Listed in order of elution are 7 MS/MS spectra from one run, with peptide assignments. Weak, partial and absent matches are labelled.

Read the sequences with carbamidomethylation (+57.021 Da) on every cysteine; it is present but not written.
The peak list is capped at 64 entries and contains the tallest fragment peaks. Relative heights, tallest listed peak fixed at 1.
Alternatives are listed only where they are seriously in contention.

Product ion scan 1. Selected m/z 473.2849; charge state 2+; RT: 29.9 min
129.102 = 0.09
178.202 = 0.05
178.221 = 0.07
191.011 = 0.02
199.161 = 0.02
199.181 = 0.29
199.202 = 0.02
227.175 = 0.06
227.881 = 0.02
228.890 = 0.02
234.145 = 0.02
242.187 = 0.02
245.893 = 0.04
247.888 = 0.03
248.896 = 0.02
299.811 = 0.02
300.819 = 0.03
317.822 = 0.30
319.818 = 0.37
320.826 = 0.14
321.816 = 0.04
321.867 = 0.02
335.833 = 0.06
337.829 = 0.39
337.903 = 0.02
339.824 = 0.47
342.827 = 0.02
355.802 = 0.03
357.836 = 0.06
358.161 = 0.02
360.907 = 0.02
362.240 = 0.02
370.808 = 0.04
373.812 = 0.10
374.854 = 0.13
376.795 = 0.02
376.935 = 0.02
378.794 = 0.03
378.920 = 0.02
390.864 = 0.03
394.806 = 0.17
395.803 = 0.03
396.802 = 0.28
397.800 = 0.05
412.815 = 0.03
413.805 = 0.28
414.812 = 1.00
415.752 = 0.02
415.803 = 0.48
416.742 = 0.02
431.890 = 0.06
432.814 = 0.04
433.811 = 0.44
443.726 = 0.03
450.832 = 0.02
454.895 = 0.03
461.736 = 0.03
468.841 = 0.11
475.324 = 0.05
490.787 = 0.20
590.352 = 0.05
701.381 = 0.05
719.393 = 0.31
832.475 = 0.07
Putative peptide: LIEDLKSK (0.90)
Theoretical neutral mass: 944.5542 Da
Error: +1.1 ppm
Backbone bonds with an ion: 6 of 7
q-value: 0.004
Fragment matches: y2 at 234.145, y3 at 362.240, y4 at 475.324, y5 at 590.352, y6 at 719.393, y7 at 832.475, y7++ at 416.742, b2 at 227.175, y1-H2O at 129.102, y6-H2O at 701.381, a2 at 199.181

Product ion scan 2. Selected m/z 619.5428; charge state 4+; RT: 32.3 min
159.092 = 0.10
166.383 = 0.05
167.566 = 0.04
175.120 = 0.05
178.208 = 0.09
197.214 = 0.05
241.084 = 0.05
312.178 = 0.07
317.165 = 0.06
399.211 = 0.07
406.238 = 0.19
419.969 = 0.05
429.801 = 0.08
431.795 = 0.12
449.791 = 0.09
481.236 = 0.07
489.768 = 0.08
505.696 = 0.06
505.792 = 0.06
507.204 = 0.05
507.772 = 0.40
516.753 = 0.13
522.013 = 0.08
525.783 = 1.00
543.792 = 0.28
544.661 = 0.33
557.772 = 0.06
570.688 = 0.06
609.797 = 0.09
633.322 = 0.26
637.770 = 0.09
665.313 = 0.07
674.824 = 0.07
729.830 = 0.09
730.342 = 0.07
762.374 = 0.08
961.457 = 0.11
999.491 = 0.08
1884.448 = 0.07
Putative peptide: no confident match

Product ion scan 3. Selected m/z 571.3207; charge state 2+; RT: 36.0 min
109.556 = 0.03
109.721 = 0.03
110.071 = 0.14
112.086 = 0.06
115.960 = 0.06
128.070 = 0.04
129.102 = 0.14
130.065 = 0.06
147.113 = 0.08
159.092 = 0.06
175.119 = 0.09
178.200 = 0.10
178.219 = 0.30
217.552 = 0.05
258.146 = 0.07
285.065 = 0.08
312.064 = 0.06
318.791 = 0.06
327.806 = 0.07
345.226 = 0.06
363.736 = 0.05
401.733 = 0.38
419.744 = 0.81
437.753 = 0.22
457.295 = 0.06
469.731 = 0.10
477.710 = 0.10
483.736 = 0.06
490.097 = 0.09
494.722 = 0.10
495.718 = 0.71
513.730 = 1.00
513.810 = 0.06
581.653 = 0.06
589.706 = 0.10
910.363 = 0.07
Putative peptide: no reliable match

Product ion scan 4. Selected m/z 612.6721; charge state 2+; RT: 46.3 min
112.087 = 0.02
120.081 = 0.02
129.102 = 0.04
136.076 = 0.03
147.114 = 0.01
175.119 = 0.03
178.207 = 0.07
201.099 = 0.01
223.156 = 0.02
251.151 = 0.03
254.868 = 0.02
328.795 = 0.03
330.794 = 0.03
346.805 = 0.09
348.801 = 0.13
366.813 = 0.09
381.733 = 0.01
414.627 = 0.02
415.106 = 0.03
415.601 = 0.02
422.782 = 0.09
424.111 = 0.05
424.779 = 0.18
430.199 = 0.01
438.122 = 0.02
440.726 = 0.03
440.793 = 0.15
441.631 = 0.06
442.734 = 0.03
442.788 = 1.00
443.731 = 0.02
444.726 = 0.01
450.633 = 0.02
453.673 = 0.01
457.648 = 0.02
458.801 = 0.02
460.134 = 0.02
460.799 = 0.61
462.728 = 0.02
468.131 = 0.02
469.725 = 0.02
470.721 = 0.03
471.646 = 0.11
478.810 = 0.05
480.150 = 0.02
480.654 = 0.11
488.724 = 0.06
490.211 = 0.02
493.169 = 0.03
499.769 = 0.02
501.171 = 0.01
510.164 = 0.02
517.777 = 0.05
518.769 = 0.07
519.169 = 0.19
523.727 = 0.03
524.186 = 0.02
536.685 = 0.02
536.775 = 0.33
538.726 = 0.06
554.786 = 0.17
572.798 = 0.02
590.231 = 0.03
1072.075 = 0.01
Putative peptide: unknown

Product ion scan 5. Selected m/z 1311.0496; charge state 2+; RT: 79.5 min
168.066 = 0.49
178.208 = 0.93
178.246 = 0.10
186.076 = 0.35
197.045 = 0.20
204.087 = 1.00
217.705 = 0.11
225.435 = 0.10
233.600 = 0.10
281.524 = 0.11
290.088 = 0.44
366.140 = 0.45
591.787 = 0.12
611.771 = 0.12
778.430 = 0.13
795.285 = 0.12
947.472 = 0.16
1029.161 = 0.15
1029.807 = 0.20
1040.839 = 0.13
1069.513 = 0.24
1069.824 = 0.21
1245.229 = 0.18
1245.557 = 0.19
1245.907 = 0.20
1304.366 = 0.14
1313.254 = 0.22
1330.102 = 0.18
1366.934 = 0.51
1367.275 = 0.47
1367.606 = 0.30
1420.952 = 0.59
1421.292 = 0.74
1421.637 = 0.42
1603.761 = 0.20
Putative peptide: no reliable match

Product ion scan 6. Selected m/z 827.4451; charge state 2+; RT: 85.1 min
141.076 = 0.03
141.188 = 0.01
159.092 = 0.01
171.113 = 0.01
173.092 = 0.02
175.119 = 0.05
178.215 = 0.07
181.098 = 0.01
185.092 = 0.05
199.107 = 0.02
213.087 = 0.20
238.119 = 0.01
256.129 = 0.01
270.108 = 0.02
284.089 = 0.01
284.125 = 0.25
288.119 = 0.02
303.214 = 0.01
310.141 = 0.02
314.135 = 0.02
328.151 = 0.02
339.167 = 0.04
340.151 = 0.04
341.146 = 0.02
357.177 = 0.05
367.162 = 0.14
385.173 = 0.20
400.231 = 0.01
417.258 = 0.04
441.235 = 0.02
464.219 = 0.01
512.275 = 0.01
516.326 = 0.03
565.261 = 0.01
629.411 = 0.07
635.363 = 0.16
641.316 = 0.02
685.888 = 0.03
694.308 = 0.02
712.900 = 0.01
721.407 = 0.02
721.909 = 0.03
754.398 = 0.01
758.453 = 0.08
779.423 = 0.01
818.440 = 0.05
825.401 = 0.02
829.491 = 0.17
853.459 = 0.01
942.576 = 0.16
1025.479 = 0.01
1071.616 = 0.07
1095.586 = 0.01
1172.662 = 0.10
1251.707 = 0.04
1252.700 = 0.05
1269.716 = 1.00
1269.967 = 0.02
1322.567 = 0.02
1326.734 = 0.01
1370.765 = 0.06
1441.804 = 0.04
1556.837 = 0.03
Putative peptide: no reliable match

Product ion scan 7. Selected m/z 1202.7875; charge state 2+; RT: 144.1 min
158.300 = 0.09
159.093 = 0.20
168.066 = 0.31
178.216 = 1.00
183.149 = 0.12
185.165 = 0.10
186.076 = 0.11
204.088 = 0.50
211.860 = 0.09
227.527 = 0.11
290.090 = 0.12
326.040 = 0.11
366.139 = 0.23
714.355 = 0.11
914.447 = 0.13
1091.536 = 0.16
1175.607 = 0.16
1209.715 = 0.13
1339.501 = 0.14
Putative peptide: no peptide assigned

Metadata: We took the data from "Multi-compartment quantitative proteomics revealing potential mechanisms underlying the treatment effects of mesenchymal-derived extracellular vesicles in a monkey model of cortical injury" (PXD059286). The sample material stems from Macaca mulatta. Aged female rhesus monkeys received a cortical injury to the hand area of primary motor cortex and were given intravenous vehicle (PBS) or mesenchymal stromal cell-derived extracellular vesicles; brain tissue, CSF and plasma proteomes were profiled over time. These runs are depleted plasma collected 14 days after injury, before the second infusion, from six monkeys. Experimental condition: material: depleted plasma; health: cortical injury of primary motor cortex; time: 14 days after injury (before second infusion). Peptides were produced with trypsin as the protease. The fragmentation method was HCD, and the measurements were made on Orbitrap Fusion Lumos.